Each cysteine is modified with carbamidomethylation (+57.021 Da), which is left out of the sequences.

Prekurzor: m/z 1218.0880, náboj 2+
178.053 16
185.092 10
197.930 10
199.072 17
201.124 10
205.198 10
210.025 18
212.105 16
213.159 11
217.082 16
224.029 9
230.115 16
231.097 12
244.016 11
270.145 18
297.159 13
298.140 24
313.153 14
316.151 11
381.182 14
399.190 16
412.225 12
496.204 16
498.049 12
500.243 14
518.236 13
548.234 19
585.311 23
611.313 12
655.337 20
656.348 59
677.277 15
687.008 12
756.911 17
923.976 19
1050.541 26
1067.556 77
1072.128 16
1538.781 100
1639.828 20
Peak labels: 1538.781 y15; 1067.556 y10; 656.348 y6; 1050.541 y10-NH3; 298.140 b3-H2O; 585.311 y5; 1639.828 y16; 199.072 b2-H2O; 212.105 int. PN; 217.082 b2; 399.190 b4-H2O; 677.277 b6-H2O; 313.153 int. PNT; 316.151 b3; 185.092 int. PS; 201.124 int. VT
Matches: {"ESVTDYTTPSSSLPNTVATNNTK(+8.01)": "strong"}
Mods: a heavy SILAC label on K23
Chemical formula: C95[13C]6H163N25[15N]2O42
Calculated mass: 2434.1591 Da
Explained intensity: 57%
Backbone bonds with an ion: 7 of 22
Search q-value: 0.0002
Protein's organism: Homo sapiens
Order taken from the database: E1-S2, T4-T7, P9-L13, P14-V17, T19-K23

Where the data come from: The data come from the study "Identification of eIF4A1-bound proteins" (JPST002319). Sample species: Homo sapiens. Conditions of this sample: strain: HEK293; material: cells; extract: streptavidin pulldown; silac mix: light naive cells vs heavy SBP-tagged eIF4A1-expressing cells. The proteins had been digested by trypsin. The instrument in this experiment was Q Exactive.